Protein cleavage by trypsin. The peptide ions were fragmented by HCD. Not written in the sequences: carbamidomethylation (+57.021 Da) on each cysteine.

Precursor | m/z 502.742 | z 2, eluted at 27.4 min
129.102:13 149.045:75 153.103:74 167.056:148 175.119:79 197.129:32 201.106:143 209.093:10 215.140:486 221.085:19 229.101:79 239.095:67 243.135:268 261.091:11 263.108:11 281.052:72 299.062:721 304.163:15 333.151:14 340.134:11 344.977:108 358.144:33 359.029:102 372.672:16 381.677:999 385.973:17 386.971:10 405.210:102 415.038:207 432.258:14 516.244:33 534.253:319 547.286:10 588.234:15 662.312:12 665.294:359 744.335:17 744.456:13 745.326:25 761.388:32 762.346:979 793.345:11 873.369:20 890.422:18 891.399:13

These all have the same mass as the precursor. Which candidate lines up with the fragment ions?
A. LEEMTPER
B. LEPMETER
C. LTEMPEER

B, namely LEPMETER. How many b and y ions does each candidate match? 6 for A, 9 for B and 4 for C.

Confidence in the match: near certain
Explained peaks: 175.119 y1; 201.106 int(PM-CO); 215.140 a2; 229.101 int(PM); 243.135 b2; 261.091 int(ME); 304.163 y2; 333.151 y5^2; 340.134 int(EPM-H2O); 358.144 int(EPM); 372.672 y6-H2O^2; 381.677 y6^2; 405.210 y3; 516.244 y4-H2O; 534.253 y4; 588.234 int(PMETE); 665.294 y5; 744.335 y6-H2O; 745.326 y6-NH3; 762.346 y6